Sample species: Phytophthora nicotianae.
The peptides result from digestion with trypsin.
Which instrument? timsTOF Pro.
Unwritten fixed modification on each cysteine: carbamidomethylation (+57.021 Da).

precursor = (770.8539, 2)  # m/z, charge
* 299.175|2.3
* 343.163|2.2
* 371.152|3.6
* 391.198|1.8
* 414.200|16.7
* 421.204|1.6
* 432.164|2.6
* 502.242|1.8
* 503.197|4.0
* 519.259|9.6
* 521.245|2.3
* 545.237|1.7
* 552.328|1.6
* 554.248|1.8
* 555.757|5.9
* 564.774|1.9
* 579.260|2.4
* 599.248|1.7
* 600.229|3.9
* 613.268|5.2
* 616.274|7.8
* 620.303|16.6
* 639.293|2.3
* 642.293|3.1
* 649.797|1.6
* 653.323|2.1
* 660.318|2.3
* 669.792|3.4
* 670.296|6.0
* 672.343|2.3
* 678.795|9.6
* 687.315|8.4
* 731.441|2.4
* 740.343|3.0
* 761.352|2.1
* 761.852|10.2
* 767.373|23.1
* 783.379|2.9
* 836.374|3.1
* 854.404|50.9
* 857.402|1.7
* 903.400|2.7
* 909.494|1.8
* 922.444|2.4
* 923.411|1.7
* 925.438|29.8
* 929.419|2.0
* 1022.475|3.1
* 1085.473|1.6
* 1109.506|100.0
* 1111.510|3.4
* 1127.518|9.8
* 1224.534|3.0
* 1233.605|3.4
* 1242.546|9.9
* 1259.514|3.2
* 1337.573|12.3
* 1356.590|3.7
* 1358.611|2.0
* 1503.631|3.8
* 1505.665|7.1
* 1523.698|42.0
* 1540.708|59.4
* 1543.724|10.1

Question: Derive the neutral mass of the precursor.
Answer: Subtract 1.00728 from the m/z and multiply the result by 2: 1539.693 Da.

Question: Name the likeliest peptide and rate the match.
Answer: ALNDW[Oxidation]ASFTGATDR - probable, 90%

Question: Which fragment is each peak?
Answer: b3 (299.175), int LND (343.163), y3 (391.198), b4 (414.200), y5 (519.259), int LNDW[Oxidation] (545.237), y10-NH3^2 (555.757), b5-NH3 (599.248), y11-NH3^2 (613.268), b5 (616.274), y6 (620.303), y12-H2O^2 (669.792), b6-NH3 (670.296), y12^2 (678.795), b6 (687.315), parent-H2O^2 (761.852), y7 (767.373), y8 (854.404), b8-H2O (903.400), y9 (925.438), b9 (1022.475), y10-H2O (1109.506), y10 (1127.518), y11-H2O (1224.534), y11 (1242.546), y12 (1356.590), parent (1540.708)